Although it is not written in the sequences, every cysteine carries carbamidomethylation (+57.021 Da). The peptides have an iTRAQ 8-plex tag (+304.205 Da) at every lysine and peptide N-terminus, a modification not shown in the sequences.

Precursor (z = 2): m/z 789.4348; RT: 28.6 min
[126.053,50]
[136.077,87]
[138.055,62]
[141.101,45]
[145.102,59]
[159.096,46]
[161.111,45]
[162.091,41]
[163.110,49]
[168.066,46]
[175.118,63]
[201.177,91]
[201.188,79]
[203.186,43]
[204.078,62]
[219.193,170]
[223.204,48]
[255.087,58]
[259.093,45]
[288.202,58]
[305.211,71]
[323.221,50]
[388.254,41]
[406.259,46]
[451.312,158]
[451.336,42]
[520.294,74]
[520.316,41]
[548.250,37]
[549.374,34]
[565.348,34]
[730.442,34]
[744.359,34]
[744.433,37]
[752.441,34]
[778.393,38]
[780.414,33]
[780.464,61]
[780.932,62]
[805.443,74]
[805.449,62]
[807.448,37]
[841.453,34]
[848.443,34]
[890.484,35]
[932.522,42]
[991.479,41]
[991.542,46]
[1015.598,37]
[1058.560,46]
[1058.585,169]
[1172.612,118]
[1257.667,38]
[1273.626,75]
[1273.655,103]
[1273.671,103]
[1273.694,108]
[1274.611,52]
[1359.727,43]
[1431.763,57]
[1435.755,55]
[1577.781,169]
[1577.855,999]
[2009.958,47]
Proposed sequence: TNPLQTMAELR
Confidence: very likely
Other possibilities: n/a
Modifications: only the fixed ones; Molecular formula: C60[13C]7H116N19[15N]O21S; Monoisotopic mass: 1576.8550 Da; Error: +0.0 ppm; Matched intensity: 35%; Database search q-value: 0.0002; Measured neutral mass: 1576.855 Da
What each peak is: {"precursor": 1577.86, "y10": 1172.61, "b9-NH3": 1273.63, "b2": 520.29, "cleaved tag": 305.21, "y1": 175.12, "precursor-NH3++": 780.93, "y2": 288.20, "b1": 406.26, "y9": 1058.56, "y7": 848.44, "b4": 730.44, "precursor-H2O++": 780.41}

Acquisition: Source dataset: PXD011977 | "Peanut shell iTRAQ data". The sample originates from Arachis hypogaea. Experimental condition: run type: fraction series; material: shell; extract: high-pH reversed-phase peptide fraction; itraq channels: mixed treatment conditions. Peptides were generated by digestion with trypsin. Source instrument: TripleTOF 5600.